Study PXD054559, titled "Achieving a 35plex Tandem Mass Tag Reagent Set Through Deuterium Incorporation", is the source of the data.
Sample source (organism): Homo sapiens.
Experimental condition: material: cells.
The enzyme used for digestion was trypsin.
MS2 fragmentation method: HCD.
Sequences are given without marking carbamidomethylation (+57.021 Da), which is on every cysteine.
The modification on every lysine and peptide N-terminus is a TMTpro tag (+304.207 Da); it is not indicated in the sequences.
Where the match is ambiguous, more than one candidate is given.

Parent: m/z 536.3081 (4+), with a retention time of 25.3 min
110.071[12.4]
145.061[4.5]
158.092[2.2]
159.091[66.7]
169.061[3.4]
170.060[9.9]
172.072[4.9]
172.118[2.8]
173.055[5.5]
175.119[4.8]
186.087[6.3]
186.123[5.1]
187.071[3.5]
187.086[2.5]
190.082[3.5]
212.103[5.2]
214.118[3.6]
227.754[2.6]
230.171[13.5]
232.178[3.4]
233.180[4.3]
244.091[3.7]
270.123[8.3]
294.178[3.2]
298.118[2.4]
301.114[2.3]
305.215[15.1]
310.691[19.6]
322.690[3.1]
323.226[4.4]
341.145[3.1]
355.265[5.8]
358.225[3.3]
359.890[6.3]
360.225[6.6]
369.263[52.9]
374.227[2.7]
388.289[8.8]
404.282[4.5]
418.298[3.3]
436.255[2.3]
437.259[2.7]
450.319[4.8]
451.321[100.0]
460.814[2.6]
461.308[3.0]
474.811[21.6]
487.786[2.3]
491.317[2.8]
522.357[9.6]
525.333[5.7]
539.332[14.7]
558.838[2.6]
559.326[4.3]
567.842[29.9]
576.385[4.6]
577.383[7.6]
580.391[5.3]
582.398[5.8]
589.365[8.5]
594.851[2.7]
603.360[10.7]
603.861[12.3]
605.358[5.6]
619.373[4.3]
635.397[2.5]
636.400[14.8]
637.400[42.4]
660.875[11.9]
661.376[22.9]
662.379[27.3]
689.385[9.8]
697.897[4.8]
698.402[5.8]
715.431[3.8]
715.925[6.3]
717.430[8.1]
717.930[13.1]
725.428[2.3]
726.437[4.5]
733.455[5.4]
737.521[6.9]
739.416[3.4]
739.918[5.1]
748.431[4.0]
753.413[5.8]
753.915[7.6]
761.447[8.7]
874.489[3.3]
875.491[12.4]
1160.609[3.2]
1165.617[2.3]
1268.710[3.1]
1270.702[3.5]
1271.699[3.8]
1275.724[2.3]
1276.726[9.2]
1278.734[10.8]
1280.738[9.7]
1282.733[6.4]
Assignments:
  451.321 y1 +K
  637.400 y2 +W
  737.521 b1 +K
  369.263 b1 2+
  474.811 b3 2+ +PN
  539.332 b4 2+ +E
  567.842 b5 2+ +G
  603.360 b6 2+ +A
  660.875 b7 2+ +D
  689.385 b8 2+ +G
  753.413 b9 2+ +Q
  310.691 y2-NH3 2+
  748.431 y3-NH3
  558.838 b5-H2O 2+
  559.326 b5-NH3 2+
  594.851 b6-NH3 2+
  145.061 internal DG-CO
  158.092 internal GQ-CO
  169.061 internal EG-H2O
  173.055 internal DG
  186.087 internal GQ
  187.071 internal EG
  212.103 internal PN
  244.091 internal NE
  301.114 internal NEG
  341.145 internal PNE
  159.091 Imm-W
  305.215 whole tag
  603.861 b6 2+ iso1
  753.915 b9 2+ iso1
Leading candidate: KPNEGADGQWK
How sure: 0.99
Mods: only the fixed ones
Mass error: -0.8 ppm
Share of listed intensity explained: 53%
Bond coverage: 9 of 10
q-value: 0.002
From protein: SERPINE1 mRNA-binding protein 1 (SERBP1, Q8NC51)
Protein positions: 310-320
Residues the ladder does not order: P2-N3